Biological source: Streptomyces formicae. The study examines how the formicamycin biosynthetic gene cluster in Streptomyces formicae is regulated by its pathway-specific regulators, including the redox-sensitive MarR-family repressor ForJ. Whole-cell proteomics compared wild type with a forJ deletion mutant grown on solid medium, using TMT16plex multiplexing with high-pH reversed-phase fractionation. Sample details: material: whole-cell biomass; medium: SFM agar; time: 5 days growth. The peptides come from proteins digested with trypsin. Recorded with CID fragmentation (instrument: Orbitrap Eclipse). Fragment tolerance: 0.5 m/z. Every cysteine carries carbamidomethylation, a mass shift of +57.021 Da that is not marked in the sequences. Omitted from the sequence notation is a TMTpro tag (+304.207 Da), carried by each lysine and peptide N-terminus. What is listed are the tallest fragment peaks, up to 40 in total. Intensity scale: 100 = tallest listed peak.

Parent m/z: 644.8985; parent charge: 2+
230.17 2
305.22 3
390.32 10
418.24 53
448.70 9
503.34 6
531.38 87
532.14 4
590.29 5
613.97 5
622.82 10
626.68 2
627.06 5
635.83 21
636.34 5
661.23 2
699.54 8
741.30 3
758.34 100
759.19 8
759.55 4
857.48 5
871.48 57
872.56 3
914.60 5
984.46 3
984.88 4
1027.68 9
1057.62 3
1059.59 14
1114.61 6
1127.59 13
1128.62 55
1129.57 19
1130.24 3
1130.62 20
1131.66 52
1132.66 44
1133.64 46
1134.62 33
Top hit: LIPAGTGLSR - 0.99
Modifications: only the fixed ones | Elemental formula: C51[13C]7H102N14[15N]2O16 | Precursor mass error: -0.8 ppm | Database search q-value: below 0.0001 | Measured neutral mass: 1287.782 Da
Marked peaks: 390.32: a1, 418.24: b1, 503.34: a2, 531.38: b2, 590.29: y6, 635.83: precursor-H2O^2+, 661.23: y7, 699.54: b4, 741.30: y8-NH3, 758.34: y8, 759.19: y8 iso1, 857.48: b6, 871.48: y9, 872.56: y9 iso1, 914.60: b7, 1027.68: b8, 1114.61: b9